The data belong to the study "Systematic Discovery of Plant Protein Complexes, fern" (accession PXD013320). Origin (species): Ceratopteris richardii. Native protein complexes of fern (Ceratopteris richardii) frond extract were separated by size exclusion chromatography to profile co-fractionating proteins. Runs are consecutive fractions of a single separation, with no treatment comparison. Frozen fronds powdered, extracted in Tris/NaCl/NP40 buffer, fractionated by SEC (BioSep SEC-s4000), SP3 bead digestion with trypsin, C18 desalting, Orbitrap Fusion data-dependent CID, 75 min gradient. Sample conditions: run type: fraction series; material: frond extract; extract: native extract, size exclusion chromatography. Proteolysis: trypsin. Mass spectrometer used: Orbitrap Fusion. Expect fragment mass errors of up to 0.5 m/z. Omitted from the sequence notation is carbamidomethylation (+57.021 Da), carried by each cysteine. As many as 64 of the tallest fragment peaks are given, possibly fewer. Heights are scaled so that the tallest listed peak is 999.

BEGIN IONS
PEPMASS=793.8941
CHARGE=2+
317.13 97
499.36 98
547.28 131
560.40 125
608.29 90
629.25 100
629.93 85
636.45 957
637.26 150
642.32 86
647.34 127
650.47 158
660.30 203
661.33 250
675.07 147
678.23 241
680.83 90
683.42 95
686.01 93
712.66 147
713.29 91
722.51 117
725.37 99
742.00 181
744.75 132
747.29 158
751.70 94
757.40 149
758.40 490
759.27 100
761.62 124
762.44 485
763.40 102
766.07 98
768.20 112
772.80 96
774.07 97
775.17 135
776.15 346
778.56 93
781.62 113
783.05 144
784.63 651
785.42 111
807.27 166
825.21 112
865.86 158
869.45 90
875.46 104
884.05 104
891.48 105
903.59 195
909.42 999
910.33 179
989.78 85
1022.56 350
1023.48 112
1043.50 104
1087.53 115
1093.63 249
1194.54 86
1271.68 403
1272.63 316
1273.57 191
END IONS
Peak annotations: y3 +AAR = 317.13, y6 +SGV = 560.40, y7 +T = 661.33, y8 +T = 762.44, y9 +F = 909.42, y10 +I = 1022.56, y11 +A = 1093.63, y12 +T = 1194.54, b7 = 678.23, y9-H2O = 891.48, b7-H2O = 660.30, b8-H2O = 807.27, b6-H2O or y11++ = 547.28, prec-H2O++ = 784.63, y8 iso1 = 763.40, y9 iso1 = 910.33, y10 iso1 = 1023.48
Candidate sequences:
1. YGN(deam)GTAIFTTSGVAAR - 85%
2. something unlisted - 15%
Mods: deamidation on N3
Elemental formula: C69H107N19O24
Calculated monoisotopic mass: 1585.7736 Da
Explained intensity: 38%
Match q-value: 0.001
Protein match: methylmalonate-semialdehyde dehydrogenase (CoA acylating) (KP509_19G023700, A0A8T2SKJ3)
Location: 464-479
Species: Ceratopteris richardii
Order not shown by the fragments: Y1-G4, S11-V13, A14-R16